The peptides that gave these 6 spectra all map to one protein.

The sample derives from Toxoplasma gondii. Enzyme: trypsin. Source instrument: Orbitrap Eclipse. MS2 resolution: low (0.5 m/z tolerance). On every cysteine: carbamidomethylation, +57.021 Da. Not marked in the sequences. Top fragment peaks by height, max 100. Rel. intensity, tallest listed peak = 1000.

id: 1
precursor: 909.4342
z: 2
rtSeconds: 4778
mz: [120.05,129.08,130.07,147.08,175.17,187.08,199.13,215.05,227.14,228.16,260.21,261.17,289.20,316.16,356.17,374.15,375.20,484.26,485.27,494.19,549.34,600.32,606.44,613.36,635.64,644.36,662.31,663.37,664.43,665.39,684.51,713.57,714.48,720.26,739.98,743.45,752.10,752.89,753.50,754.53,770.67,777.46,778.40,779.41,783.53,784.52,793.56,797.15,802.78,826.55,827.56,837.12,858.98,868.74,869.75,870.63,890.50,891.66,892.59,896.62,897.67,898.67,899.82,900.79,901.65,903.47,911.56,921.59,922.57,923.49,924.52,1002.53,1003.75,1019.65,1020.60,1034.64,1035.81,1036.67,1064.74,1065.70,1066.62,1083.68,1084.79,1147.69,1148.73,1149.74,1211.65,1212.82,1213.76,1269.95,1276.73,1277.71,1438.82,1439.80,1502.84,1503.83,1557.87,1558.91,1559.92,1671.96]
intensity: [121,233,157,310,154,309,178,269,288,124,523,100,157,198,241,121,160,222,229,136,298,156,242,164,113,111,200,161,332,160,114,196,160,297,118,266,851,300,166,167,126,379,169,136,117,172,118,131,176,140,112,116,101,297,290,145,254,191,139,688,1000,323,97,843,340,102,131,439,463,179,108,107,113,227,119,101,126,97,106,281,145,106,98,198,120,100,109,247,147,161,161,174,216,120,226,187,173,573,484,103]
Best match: DVTPEEQELLDM[+15.9949]INR - 0.99
Marked peaks: 175.17 -> y1, 289.20 -> y2, 549.34 -> y4, 664.43 -> y5, 777.46 -> y6, 890.50 -> y7, 1019.65 -> y8, 1147.69 -> y9, 1276.73 -> y10, 1502.84 -> y12, 752.10 -> y12^2, 215.05 -> b2, 316.16 -> b3, 1002.53 -> y8-NH3, 187.08 -> a2, 900.79 -> prec-H2O^2, 665.39 -> y5 M+1, 778.40 -> y6 M+1, 1020.60 -> y8 M+1, 1148.73 -> y9 M+1, 1503.83 -> y12 M+1

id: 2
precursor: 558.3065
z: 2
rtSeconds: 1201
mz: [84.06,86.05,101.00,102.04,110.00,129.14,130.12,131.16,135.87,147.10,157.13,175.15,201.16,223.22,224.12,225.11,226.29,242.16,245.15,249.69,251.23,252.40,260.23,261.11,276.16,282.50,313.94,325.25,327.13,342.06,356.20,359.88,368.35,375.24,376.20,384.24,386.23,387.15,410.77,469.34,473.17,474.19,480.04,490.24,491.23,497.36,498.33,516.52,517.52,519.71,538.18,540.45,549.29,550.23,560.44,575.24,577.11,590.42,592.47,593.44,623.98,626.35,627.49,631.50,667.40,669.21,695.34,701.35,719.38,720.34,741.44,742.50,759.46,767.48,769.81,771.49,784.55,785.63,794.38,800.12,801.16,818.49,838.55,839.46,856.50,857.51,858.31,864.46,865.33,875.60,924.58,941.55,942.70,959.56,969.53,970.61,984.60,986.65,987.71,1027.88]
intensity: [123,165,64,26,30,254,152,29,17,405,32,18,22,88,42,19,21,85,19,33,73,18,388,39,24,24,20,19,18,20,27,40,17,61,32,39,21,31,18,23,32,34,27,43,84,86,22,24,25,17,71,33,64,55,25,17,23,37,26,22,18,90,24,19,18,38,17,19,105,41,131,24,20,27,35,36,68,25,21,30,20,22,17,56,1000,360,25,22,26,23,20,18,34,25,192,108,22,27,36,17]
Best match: RQVLEDDLK - 0.99
Marked peaks: 147.10 -> y1, 260.23 -> y2, 375.24 -> y3, 490.24 -> y4, 959.56 -> y8, 384.24 -> b3, 497.36 -> b4, 626.35 -> b5, 741.44 -> b6, 856.50 -> b7, 969.53 -> b8, 242.16 -> y2-H2O, 839.46 -> b7-NH3, 356.20 -> a3, 469.34 -> a4, 129.14 -> a1 or y1-H2O, 86.05 -> imm. L/I, 498.33 -> b4 M+1, 627.49 -> b5 M+1, 742.50 -> b6 M+1, 857.51 -> b7 M+1, 970.61 -> b8 M+1

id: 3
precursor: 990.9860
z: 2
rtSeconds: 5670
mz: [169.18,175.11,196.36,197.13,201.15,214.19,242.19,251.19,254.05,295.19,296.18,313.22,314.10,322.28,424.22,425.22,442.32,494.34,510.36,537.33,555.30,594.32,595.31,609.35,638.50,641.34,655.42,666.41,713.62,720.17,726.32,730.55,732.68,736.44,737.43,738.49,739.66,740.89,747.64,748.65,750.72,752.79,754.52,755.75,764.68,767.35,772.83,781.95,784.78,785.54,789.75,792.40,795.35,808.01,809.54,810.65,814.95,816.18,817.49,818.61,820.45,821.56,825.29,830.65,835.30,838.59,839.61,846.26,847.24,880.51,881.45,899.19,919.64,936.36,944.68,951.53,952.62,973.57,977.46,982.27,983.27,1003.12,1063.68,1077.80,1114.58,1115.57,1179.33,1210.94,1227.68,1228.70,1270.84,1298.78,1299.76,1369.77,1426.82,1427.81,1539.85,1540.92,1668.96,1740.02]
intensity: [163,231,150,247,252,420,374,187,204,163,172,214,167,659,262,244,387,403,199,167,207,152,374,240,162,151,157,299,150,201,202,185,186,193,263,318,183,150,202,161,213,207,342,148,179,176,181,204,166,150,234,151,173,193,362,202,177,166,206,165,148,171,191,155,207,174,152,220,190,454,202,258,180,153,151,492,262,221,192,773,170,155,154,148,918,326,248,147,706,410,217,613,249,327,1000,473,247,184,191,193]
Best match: QIAELGAALYAAAEDGDFR - 0.99
Marked peaks: 175.11 -> y1, 322.28 -> y2, 494.34 -> y4, 609.35 -> y5, 738.49 -> y6, 809.54 -> y7, 880.51 -> y8, 951.53 -> y9, 1114.58 -> y10, 1227.68 -> y11, 1298.78 -> y12, 1369.77 -> y13, 1426.82 -> y14, 1539.85 -> y15, 1668.96 -> y16, 835.30 -> y16^2, 1740.02 -> y17, 242.19 -> b2, 313.22 -> b3, 442.32 -> b4, 555.30 -> b5, 754.52 -> b8, 792.40 -> y7-NH3, 295.19 -> b3-H2O, 296.18 -> b3-NH3, 537.33 -> b5-H2O, 666.41 -> b7-NH3, 736.44 -> b8-H2O, 737.43 -> b8-NH3, 214.19 -> a2, 655.42 -> a7, 982.27 -> prec-H2O^2, 739.66 -> y6 M+1, 810.65 -> y7 M+1, 881.45 -> y8 M+1, 952.62 -> y9 M+1, 1115.57 -> y10 M+1, 1228.70 -> y11 M+1, 1299.76 -> y12 M+1, 1427.81 -> y14 M+1, 1540.92 -> y15 M+1

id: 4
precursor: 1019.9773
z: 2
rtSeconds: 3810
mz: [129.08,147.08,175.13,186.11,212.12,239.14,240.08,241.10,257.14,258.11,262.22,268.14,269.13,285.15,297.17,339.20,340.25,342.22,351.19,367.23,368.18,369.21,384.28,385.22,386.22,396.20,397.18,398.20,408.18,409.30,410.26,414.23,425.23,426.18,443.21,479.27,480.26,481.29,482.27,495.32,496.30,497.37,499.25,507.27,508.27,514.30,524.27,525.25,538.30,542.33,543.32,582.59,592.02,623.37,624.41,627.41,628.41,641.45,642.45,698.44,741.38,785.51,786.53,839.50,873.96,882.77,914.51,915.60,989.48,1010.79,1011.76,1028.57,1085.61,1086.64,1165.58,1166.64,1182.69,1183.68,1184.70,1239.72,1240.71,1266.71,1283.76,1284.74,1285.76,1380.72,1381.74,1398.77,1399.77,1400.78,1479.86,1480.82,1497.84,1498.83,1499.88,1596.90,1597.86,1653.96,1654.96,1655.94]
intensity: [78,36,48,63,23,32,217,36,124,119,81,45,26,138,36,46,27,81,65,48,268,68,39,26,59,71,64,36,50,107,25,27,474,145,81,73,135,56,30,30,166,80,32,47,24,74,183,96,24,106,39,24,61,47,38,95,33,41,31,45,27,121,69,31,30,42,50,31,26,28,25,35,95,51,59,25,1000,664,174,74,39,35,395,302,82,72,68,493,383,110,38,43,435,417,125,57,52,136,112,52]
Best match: EQQGVVDTPGNESAFAFSR - 0.99
Marked peaks: 175.13 -> y1, 262.22 -> y2, 409.30 -> y3, 480.26 -> y4, 627.41 -> y5, 698.44 -> y6, 785.51 -> y7, 914.51 -> y8, 1028.57 -> y9, 1085.61 -> y10, 1182.69 -> y11, 592.02 -> y11^2, 1283.76 -> y12, 1398.77 -> y13, 1497.84 -> y14, 1596.90 -> y15, 1653.96 -> y16, 386.22 -> b3, 443.21 -> b4, 542.33 -> b5, 641.45 -> b6, 1165.58 -> y11-NH3, 1266.71 -> y12-NH3, 1380.72 -> y13-H2O, 1479.86 -> y14-H2O, 1480.82 -> y14-NH3, 240.08 -> b2-H2O, 368.18 -> b3-H2O, 425.23 -> b4-H2O, 524.27 -> b5-H2O, 623.37 -> b6-H2O, 839.50 -> b8-H2O, 514.30 -> a5, 410.26 -> y3 M+1, 481.29 -> y4 M+1, 543.32 -> b5 M+1, 628.41 -> y5 M+1, 786.53 -> y7 M+1, 915.60 -> y8 M+1, 1086.64 -> y10 M+1, 1166.64 -> y11-NH3 M+1, 1183.68 -> y11 M+1, 1284.74 -> y12 M+1, 1399.77 -> y13 M+1, 1498.83 -> y14 M+1, 1597.86 -> y15 M+1, 1654.96 -> y16 M+1

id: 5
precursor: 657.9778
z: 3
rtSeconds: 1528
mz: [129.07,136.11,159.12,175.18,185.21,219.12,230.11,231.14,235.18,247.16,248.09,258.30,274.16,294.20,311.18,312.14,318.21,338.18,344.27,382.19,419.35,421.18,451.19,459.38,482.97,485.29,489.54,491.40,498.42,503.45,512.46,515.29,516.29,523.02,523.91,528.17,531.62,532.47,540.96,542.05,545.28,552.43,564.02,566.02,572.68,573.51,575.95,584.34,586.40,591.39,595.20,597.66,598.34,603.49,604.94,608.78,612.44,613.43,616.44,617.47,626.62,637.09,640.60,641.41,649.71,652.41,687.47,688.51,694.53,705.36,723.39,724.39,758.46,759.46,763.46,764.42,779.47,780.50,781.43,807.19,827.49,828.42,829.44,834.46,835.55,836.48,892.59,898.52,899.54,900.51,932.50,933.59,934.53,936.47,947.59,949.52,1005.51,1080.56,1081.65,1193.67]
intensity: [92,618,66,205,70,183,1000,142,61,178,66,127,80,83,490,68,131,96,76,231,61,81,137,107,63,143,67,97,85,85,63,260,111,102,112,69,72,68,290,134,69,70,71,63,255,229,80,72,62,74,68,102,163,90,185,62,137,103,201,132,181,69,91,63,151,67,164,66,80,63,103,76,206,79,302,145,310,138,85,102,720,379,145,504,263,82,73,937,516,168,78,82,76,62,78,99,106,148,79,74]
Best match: TGAQHGPSEASGLYTPQDR - 0.99
Marked peaks: 175.18 -> y1, 515.29 -> y4, 258.30 -> y4^2, 616.44 -> y5, 779.47 -> y6, 892.59 -> y7, 949.52 -> y8, 159.12 -> b2, 230.11 -> b3, 552.43 -> b6, 936.47 -> b10, 512.46 -> b11^2, 1080.56 -> b12, 540.96 -> b12^2, 1193.67 -> b13, 597.66 -> b13^2, 598.34 -> y5-H2O, 932.50 -> y8-NH3, 545.28 -> y10-H2O^2, 898.52 -> y17-H2O^2, 1005.51 -> b11-H2O, 503.45 -> b11-H2O^2, 136.11 -> imm. Y, 516.29 -> y4 M+1, 780.50 -> y6 M+1, 1081.65 -> b12 M+1

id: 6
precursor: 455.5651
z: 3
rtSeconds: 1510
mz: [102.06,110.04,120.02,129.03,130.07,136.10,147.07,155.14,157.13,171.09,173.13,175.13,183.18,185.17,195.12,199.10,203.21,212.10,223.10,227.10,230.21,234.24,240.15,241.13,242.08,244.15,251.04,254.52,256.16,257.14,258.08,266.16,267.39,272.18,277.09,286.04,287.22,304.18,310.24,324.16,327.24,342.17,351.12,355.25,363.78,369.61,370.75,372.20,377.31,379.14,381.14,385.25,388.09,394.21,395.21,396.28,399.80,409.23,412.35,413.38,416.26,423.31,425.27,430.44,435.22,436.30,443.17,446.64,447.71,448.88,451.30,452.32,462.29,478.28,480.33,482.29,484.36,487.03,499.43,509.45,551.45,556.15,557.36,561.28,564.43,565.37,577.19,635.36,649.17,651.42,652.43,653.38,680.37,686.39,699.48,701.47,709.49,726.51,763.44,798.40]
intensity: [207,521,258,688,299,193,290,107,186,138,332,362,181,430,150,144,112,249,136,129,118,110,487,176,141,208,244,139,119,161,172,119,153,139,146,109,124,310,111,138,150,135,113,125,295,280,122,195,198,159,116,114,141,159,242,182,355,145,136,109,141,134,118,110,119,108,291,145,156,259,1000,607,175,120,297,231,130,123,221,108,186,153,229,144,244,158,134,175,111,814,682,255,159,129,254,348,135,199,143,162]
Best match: IHQTVTELADHT - 0.99
Marked peaks: 120.02 -> y1, 257.14 -> y2, 129.03 -> y2^2, 372.20 -> y3, 556.15 -> y5, 251.04 -> b2, 379.14 -> b3, 480.33 -> b4, 680.37 -> b6, 223.10 -> a2, 443.17 -> y4 or y8^2, 110.04 -> imm. H

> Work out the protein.
Uncharacterized protein (TGME49_227000, S8F125).

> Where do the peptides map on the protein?
EQQGVVDTPGNESAFAFSR (243-261), TGAQHGPSEASGLYTPQDR (290-308), QIAELGAALYAAAEDGDFR (597-615), RQVLEDDLK (776-784), DVTPEEQELLDMINR (1049-1063), IHQTVTELADHT (1071-1082).

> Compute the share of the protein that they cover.
93/1082 residues (9%).